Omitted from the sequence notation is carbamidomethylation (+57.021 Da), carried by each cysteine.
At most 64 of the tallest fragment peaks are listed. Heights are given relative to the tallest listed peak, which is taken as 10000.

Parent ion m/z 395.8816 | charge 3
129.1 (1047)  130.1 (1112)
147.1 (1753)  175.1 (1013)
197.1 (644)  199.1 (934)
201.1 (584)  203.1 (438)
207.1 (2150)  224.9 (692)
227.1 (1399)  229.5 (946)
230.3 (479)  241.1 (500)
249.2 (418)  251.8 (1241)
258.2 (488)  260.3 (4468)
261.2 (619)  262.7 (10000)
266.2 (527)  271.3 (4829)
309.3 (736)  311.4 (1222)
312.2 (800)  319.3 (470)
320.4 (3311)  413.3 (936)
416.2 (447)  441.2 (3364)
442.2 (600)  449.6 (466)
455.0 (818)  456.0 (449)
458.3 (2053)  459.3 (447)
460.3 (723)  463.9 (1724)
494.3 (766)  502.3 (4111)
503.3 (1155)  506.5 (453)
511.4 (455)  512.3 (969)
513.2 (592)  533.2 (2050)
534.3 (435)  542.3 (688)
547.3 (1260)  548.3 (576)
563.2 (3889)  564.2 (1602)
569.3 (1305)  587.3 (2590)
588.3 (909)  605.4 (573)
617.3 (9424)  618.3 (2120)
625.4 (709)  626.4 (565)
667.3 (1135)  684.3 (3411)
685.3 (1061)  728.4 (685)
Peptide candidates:
- FHGVQDIEIK [very likely, 95%]
Chemical formula: C54H84N14O16 | Theoretical neutral mass: 1184.6190 Da | Precursor error: +3.4 ppm | Share of listed intensity explained: 39% | From protein: Lysine--tRNA ligase (lysS, A0A150WCT3) | Location: 147-156 | Organism: Bdellovibrio bacteriovorus | Neutral mass: 1184.623 Da | Order not fixed by the main ion series: F1-V4, I7-E8
Fragment assignments:
147.1	y1
260.3	y2
502.3	y4
251.8	y4^2+
617.3	y5
309.3	y5^2+
441.2	b4
569.3	b5
684.3	b6
463.9	b8^2+
129.1	y1-H2O
130.1	y1-NH3
728.4	y6-NH3
503.3	y4 M+1
618.3	y5 M+1
685.3	b6 M+1

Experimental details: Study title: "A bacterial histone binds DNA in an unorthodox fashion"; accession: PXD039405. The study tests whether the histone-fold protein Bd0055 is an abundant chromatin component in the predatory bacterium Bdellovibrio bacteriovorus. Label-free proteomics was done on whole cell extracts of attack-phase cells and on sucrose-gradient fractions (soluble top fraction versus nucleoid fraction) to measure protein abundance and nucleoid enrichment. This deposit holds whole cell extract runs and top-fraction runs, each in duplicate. Sample details: organism: Bdellovibrio bacteriovorus; material: cells; extract: sucrose gradient top fraction (soluble cytosolic proteins); method: LTQ Orbitrap Velos, CID, 120 min stepped gradient. The sample was digested using trypsin. These are CID spectra. Fragments were measured at unit resolution, so match them within 0.5 m/z.